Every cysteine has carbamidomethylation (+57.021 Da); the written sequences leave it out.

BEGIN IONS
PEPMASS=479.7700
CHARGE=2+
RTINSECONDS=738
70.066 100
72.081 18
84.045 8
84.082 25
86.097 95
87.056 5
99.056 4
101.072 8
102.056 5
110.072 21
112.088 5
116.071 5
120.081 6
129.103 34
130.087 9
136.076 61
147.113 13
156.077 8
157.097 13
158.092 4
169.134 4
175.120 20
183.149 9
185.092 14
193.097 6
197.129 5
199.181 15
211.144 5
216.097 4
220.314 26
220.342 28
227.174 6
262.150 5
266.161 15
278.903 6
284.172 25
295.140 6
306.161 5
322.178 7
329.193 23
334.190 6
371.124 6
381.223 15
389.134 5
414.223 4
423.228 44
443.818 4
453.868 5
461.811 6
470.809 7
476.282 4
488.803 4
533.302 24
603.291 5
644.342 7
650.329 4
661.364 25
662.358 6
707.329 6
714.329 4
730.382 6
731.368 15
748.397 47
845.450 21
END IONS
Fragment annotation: 175.120: y1 +R | 262.150: y2 +S | 476.282: y4 +TI | 533.302: y5 +G | 661.364: y6 +Q | 748.397: y7 +S | 845.450: y8 +P | 423.228: y8²⁺ | 211.144: b2 +IP | 158.092: y1-NH3 | 644.342: y6-NH3 | 322.178: y6-H2O²⁺ | 730.382: y7-H2O | 731.368: y7-NH3 | 414.223: y8-H2O²⁺ | 183.149: a2 | 157.097: internal-PS-CO | 185.092: internal-PS | 216.097: internal-SQ | 70.066: imm(P) | 84.045: imm(Q-NH3) | 86.097: imm(L/I) | 101.072: imm(Q) | 112.088: imm(R-NH3)
Proposed peptide: IPSQGTISR
Probability: 99%
Other candidates: -
Modified residues: none | Calculated mass: 957.5243 Da | Share of listed intensity explained: 51% | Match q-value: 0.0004 | Source protein: Protein PDC2 (PDC2, P32896) | Position in protein: 38-46 | Species: Saccharomyces cerevisiae | Order taken from the database: T6-I7

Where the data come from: The sample analysed here came from Saccharomyces cerevisiae. Anti-HA immunoprecipitation from yeast lysates; eluates run briefly into a 12% SDS-PAGE gel, single band excised, reduced, alkylated and trypsin digested in-gel, C18 ZipTip desalted; LC-MS/MS on a Q Exactive HF with HCD fragmentation. Digestion: trypsin. Spectra were recorded on Q Exactive HF using HCD fragmentation.